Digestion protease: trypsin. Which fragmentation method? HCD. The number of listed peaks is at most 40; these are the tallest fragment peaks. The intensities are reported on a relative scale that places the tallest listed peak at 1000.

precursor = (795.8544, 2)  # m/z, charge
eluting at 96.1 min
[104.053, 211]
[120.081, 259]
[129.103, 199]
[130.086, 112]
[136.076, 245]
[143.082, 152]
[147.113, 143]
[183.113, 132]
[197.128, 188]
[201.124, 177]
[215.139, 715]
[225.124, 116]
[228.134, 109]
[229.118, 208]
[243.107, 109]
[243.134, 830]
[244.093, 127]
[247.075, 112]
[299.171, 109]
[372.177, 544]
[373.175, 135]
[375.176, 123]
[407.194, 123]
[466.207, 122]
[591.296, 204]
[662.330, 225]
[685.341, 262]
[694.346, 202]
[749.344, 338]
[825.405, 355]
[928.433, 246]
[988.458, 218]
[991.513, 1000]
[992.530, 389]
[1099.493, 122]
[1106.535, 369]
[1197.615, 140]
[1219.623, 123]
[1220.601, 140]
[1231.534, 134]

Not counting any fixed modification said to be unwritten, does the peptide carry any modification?
No.

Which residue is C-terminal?
K, lysine.

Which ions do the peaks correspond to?
y(1) +K at 147.113, y(5) at 591.296, y(6) +A at 662.330, y(7) +Y at 825.405, y(8) +Y at 988.458, y(10) +DQ at 1231.534, b(2) +LD at 229.118, y(1)-18 at 129.103, y(1)-17 at 130.086, y(3)-18 at 373.175, y(9)-17 at 1099.493, a(2) at 201.124, imm(M) at 104.053, imm(Y) at 136.076

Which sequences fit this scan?
1) LDMDQYYASLEDK | very strong, 99%